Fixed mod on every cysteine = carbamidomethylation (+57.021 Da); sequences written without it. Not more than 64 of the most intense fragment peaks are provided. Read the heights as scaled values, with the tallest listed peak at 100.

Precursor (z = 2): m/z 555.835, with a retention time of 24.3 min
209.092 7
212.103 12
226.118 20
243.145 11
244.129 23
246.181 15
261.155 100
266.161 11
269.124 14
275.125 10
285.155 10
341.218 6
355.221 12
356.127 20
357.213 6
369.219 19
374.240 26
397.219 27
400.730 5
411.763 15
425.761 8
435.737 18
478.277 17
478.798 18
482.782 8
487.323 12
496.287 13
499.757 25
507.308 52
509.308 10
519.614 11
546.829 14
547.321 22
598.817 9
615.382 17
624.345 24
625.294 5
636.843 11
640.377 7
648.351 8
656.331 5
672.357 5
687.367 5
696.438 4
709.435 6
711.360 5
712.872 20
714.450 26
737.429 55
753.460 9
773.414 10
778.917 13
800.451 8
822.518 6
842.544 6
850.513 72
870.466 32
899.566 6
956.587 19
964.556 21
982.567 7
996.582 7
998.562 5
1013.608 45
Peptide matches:
#1 PGGGKVQIINK, secure, 99%
Matched intensity: 67%; Bonds covered: 10 of 10; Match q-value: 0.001; Protein's organism: Homo sapiens; Precursor neutral mass: 1109.655 Da; Peptide ends: one end was not made by the enzyme; Order not fixed by the main ion series: none
Ions assigned: 212.103 (b3+); 243.145 (y2-H2O+); 244.129 (y2-NH3+); 261.155 (y2+); 269.124 (b4+); 341.218 (internal VQI); 357.213 (y3-NH3+); 369.219 (b8++); 374.240 (y3+); 397.219 (b5+); 425.761 (b9++); 478.277 (b6-H2O+); 478.798 (y9++); 482.782 (b10++); 487.323 (y4+); 496.287 (b6+); 507.308 (y10++); 546.829 (precursor-H2O++); 547.321 (precursor-NH3++); 615.382 (y5+); 624.345 (b7+); 709.435 (a8+); 714.450 (y6+); 737.429 (b8+); 822.518 (a9+); 842.544 (y7+); 850.513 (b9+); 899.566 (y8+); 956.587 (y9+); 964.556 (b10+); 996.582 (y10-NH3+); 1013.608 (y10+)

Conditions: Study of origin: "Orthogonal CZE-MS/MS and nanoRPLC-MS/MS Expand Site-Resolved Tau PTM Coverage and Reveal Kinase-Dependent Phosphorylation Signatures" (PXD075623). Species sampled: Homo sapiens. Recombinant human tau isoforms (2N4R, 1N4R, 0N3R) were phosphorylated in vitro by different kinases (GSK3β, TTBK1, DYRK1A, CDK) or left untreated, to map kinase-specific phosphorylation, acetylation and methylation sites. Digests were analyzed by both CZE-MS/MS and nanoRPLC-MS/MS in technical triplicates, and site lists were compiled across platforms. FASP digestion: DTT reduction, iodoacetamide alkylation, overnight trypsin; CZE-MS/MS or nanoRPLC (C18, 70 min gradient) coupled to Orbitrap Exploris 480, DDA; search with variable phosphorylation, ptmRS localization. Enzyme used for proteolysis: trypsin. Which instrument and fragmentation? Orbitrap Exploris 480 and HCD.